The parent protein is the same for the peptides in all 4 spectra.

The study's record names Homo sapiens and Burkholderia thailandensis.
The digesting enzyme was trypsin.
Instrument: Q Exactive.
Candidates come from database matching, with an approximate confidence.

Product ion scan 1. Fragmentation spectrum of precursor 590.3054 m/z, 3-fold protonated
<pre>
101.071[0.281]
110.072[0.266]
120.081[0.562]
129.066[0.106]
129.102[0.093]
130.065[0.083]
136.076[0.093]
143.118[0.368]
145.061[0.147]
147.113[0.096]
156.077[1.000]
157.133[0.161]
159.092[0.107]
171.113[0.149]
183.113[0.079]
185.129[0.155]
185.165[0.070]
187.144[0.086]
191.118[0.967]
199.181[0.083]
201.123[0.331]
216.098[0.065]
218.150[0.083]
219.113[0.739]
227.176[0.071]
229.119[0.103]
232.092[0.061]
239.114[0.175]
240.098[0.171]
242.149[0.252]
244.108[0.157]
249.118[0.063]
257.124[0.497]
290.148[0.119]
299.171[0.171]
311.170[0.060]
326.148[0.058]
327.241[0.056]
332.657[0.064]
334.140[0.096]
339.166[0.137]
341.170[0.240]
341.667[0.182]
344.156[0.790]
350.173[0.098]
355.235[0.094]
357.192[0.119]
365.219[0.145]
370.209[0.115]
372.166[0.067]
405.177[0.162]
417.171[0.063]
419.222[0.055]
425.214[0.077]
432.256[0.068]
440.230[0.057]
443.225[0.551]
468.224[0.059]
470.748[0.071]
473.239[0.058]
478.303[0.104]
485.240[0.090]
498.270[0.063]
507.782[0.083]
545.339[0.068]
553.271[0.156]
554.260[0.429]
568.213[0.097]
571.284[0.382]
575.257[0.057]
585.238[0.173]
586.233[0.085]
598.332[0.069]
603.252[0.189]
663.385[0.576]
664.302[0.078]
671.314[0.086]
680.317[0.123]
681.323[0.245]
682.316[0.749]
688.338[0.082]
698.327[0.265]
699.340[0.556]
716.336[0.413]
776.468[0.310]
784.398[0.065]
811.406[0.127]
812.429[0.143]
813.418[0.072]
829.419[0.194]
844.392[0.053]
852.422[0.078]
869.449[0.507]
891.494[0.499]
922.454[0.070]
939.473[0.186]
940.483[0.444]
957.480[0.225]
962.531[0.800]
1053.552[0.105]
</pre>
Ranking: {"SGSQGWLLAGIQQVSTH": "99%"}
Peak assignments: 156.08 y1, 257.12 y2, 129.07 y2²⁺, 344.16 y3, 443.23 y4, 571.28 y5, 699.34 y6, 350.17 y6²⁺, 812.43 y7, 869.45 y8, 940.48 y9, 470.75 y9²⁺, 145.06 b2, 232.09 b3, 417.17 b5, 603.25 b6, 716.34 b7, 829.42 b8, 957.48 b10, 239.11 y2-H2O, 326.15 y3-H2O, 425.21 y4-H2O, 553.27 y5-H2O, 554.26 y5-NH3, 681.32 y6-H2O, 682.32 y6-NH3, 341.17 y6-H2O²⁺, 852.42 y8-NH3, 585.24 b6-H2O, 698.33 b7-H2O, 811.41 b8-H2O, 939.47 b10-H2O, 575.26 a6, 688.34 a7, 143.12 internal GI-CO, 157.13 internal LA-CO, 171.11 internal GI, 185.13 internal LA, 199.18 internal LL-CO, 216.10 internal SQ, 227.18 internal LL, 242.15 internal IQ, 244.11 internal GW, 299.17 internal GIQ, 355.24 internal LLAG, 357.19 internal GWL, 370.21 internal IQQ, 372.17 internal QGW, 101.07 imm Q, 110.07 imm H, 159.09 imm W

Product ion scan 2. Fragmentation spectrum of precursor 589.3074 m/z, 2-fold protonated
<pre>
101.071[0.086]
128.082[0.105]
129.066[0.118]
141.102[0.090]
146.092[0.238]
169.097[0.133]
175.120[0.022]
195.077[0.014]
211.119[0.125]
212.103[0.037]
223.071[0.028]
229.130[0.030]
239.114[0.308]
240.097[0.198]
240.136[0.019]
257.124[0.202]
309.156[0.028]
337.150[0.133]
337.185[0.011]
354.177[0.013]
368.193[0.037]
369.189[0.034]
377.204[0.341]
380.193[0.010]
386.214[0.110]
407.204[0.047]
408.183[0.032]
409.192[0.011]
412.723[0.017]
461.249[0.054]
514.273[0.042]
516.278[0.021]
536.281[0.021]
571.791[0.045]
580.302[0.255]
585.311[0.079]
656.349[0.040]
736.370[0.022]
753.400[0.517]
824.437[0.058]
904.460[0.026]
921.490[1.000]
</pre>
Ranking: {"QQPAPAAQPNR": "99%"}
Peak assignments: 175.12 y1, 386.21 y3, 514.27 y4, 585.31 y5, 656.35 y6, 753.40 y7, 377.20 y7²⁺, 824.44 y8, 412.72 y8²⁺, 921.49 y9, 461.25 y9²⁺, 257.12 b2, 354.18 b3, 369.19 y3-NH3, 736.37 y7-NH3, 904.46 y9-NH3, 239.11 b2-H2O, 240.10 b2-NH3, 337.15 b3-NH3, 407.20 b4-H2O, 408.18 b4-NH3, 101.07 a1, 229.13 a2, 580.30 prec-H2O²⁺, 141.10 internal PA-CO, 169.10 internal PA, 212.10 internal PN, 240.14 internal APA, 337.19 internal PAPA, 368.19 internal PAAQ, 536.28 internal PAPAAQ

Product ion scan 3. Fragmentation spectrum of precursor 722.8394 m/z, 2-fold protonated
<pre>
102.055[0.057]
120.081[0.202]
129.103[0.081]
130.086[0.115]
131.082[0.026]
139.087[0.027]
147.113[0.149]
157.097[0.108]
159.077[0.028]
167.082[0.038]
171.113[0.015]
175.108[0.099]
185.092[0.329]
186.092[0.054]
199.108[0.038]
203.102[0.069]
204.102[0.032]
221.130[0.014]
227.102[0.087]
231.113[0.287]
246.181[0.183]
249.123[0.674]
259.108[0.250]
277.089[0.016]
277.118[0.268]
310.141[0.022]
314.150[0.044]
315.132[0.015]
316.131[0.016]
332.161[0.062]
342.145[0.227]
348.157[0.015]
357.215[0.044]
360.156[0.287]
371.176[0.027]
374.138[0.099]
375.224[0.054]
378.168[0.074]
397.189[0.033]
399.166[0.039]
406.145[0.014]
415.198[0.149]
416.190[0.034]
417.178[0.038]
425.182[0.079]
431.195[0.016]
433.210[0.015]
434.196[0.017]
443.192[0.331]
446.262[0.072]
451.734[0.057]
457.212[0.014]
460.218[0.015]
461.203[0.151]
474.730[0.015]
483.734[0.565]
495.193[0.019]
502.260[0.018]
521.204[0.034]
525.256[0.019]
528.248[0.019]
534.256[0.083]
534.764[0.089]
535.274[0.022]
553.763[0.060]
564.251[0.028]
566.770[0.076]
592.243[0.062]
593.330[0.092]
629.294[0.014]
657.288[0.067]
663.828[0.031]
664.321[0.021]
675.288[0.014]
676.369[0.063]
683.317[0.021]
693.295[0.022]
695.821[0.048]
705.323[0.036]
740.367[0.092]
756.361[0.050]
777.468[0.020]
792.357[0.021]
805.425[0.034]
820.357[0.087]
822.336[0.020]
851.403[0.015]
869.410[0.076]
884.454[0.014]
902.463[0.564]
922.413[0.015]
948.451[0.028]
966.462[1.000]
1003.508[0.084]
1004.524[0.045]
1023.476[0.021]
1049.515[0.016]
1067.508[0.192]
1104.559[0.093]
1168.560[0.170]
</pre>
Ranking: {"EFTTPEM[Oxidation]FAEVK": "99%"}
Peak assignments: 147.11 y1, 246.18 y2, 375.22 y3, 446.26 y4, 593.33 y5, 740.37 y6, 869.41 y7, 966.46 y8, 483.73 y8²⁺, 1067.51 y9, 534.26 y9²⁺, 1168.56 y10, 277.12 b2, 378.17 b3, 129.10 y1-H2O, 130.09 y1-NH3, 357.22 y3-H2O, 676.37 y6-CH4SO, 851.40 y7-H2O, 902.46 y8-CH4SO, 948.45 y8-H2O, 451.73 y8-CH4SO²⁺, 474.73 y8-H2O²⁺, 1003.51 y9-CH4SO, 502.26 y9-CH4SO²⁺, 525.26 y9-H2O²⁺, 1104.56 y10-CH4SO, 259.11 b2-H2O, 360.16 b3-H2O, 461.20 b4-H2O, 102.06 a1, 249.12 a2, 171.11 internal TP-CO, 175.11 internal TT-CO, 185.09 internal TT-H2O, 199.11 internal TP, 203.10 internal TT, 227.10 internal PE, 348.16 internal FAE, 374.14 internal PEM[Oxidation], 495.19 internal EM[Oxidation]FA, 521.20 internal PEM[Oxidation]F, 592.24 internal PEM[Oxidation]FA, 120.08 imm F

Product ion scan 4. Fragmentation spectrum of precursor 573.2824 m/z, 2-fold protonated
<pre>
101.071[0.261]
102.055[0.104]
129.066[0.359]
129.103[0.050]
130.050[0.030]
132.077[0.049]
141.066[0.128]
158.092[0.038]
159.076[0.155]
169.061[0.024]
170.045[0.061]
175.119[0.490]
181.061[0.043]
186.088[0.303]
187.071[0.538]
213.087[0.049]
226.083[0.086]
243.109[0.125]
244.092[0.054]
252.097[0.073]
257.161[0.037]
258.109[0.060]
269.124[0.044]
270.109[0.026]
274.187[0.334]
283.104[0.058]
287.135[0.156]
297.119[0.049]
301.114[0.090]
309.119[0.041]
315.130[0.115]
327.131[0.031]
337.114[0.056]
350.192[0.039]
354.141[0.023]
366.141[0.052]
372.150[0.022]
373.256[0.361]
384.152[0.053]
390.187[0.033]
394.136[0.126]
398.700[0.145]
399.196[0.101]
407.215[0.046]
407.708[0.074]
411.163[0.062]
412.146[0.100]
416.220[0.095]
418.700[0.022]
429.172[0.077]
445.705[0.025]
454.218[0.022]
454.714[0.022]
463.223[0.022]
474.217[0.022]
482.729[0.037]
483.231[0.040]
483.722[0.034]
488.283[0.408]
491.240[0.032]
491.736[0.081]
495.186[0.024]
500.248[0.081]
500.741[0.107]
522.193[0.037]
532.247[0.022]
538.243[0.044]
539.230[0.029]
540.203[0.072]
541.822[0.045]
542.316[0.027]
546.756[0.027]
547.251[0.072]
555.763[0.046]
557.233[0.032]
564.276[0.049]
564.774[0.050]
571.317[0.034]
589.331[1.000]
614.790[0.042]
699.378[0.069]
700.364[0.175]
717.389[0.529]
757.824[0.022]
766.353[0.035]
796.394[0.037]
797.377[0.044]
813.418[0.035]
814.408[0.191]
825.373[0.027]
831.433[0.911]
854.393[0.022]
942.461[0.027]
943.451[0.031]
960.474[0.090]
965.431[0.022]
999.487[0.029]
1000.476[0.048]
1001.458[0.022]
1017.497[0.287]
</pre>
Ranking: {"GAGENQTDVVR": "99%"}
Peak assignments: 175.12 y1, 274.19 y2, 373.26 y3, 488.28 y4, 589.33 y5, 717.39 y6, 831.43 y7, 416.22 y7²⁺, 960.47 y8, 1017.50 y9, 129.07 b2, 186.09 b3, 315.13 b4, 429.17 b5, 557.23 b6, 257.16 y2-NH3, 571.32 y5-H2O, 699.38 y6-H2O, 700.36 y6-NH3, 350.19 y6-H2O²⁺, 813.42 y7-H2O, 814.41 y7-NH3, 407.22 y7-H2O²⁺, 407.71 y7-NH3²⁺, 942.46 y8-H2O, 943.45 y8-NH3, 999.49 y9-H2O, 1000.48 y9-NH3, 500.25 y9-H2O²⁺, 500.74 y9-NH3²⁺, 297.12 b4-H2O, 411.16 b5-H2O, 412.15 b5-NH3, 540.20 b6-NH3, 101.07 a2, 158.09 a3, 287.14 a4, 564.28 prec-H2O²⁺, 564.77 prec-NH3²⁺, 159.08 internal GE-CO, 169.06 internal GE-H2O, 187.07 internal GE, 226.08 internal EN-H2O, 243.11 internal NQ, 244.09 internal EN, 258.11 internal AGE, 283.10 internal GEN-H2O, 301.11 internal GEN, 354.14 internal ENQ-H2O, 372.15 internal ENQ, 102.06 imm E

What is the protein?
Tim44-like domain protein (C7S16_2918, A0AAW9CUZ7, Burkholderia thailandensis).

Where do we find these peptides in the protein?
QQPAPAAQPNR (82-92), EFTTPEMFAEVK (251-262), GAGENQTDVVR (269-279), SGSQGWLLAGIQQVSTH (324-340).

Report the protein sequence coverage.
51 of the 340 residues, or 15%.